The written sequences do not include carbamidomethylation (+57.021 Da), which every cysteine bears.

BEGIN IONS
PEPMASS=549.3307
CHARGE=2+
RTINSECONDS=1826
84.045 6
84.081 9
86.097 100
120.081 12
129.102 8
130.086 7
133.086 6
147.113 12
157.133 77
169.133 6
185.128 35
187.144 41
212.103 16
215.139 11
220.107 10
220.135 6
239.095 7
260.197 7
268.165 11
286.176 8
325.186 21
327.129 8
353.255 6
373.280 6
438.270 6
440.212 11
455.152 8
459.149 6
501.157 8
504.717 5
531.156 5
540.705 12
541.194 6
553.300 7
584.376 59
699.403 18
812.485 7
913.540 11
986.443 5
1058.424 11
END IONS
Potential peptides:
- ALTIDPNLLK, probability 99%
Molecular formula: C50H88N12O15; Calculated mass: 1096.6492 Da; Precursor error: -2.2 ppm; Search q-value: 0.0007; Source protein: Tetratricopeptide repeat protein, putative (PF3D7_1241900, Q8I510); Location: 601-610; Taxon: Plasmodium falciparum; Precursor neutral mass: 1096.647 Da
Peak annotations: 84.081 (K-NH3 immonium); 86.097 (L/I immonium); 129.102 (y1-H2O); 130.086 (y1-NH3); 147.113 (y1); 157.133 (a2); 185.128 (b2); 187.144 (int LT-CO); 212.103 (int PN); 215.139 (int LT); 260.197 (y2); 268.165 (b3-H2O); 286.176 (b3); 325.186 (int PNL); 327.129 (int DPN); 373.280 (y3); 438.270 (int PNLL); 440.212 (int IDPN); 584.376 (y5); 699.403 (y6); 812.485 (y7); 913.540 (y8)

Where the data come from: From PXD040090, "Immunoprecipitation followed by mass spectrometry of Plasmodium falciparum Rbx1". Organism of origin: Plasmodium falciparum 3D7. Conditions of this sample: treatment: Myc-Trap immunoprecipitation; extract: anti-Myc immunoprecipitate eluate. Proteins were proteolysed with trypsin. Fragmentation: HCD; instrument: Q Exactive HF.